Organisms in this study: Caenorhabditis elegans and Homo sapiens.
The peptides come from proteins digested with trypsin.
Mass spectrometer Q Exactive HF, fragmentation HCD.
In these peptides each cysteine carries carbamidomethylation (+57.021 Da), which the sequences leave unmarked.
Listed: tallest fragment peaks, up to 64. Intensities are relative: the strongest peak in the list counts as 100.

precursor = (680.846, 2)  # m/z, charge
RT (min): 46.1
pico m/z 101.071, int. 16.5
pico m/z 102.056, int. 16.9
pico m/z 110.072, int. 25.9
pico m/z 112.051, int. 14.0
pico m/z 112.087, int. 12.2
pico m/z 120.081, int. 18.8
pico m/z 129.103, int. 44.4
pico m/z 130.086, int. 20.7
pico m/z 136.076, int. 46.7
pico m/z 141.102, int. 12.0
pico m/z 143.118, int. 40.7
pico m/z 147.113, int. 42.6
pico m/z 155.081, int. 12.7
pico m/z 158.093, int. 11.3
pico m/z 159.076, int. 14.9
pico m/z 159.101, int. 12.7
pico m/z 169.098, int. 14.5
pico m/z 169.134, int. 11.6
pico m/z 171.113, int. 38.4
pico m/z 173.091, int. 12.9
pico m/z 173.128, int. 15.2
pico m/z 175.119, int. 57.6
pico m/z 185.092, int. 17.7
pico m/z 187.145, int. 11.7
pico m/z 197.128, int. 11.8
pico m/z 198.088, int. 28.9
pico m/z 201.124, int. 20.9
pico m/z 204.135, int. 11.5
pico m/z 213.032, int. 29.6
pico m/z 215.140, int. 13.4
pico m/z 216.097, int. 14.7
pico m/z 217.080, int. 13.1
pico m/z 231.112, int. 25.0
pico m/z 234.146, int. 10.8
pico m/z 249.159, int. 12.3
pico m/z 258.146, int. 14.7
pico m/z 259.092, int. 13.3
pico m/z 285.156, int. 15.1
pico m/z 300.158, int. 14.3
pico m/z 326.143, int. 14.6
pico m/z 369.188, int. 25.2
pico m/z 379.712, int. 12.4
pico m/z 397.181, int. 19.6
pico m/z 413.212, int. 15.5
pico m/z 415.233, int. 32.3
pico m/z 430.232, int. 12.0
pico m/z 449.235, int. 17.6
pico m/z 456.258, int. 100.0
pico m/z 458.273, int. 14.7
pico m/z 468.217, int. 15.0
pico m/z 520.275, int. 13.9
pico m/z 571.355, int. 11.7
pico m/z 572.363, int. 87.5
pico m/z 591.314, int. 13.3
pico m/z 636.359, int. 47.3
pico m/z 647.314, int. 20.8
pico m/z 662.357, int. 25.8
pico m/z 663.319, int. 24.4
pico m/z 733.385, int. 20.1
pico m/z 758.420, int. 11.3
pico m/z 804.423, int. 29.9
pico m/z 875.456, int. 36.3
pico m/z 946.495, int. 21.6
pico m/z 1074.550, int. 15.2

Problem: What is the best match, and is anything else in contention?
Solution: GTGAGAAAAAAAAGASSK (0.99)

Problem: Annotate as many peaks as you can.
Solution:
129.10: y1-H2O
130.09: y1-NH3
147.11: y1
159.08: b2
198.09: b3-H2O
216.10: b3
234.15: y2
285.16: AAAA internal
326.14: b5-H2O
397.18: b6-H2O
449.24: y5
468.22: b7-H2O
520.28: y6
591.31: y7
662.36: y8
733.39: y9
804.42: y10
875.46: y11
946.50: y12
1074.55: y14

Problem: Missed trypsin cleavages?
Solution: No.

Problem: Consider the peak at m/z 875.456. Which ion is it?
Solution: m/z 875.456 is y11: the last 11 residues (AAAAAAGASSK), charge 1+.

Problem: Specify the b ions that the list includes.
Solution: b2 and b3.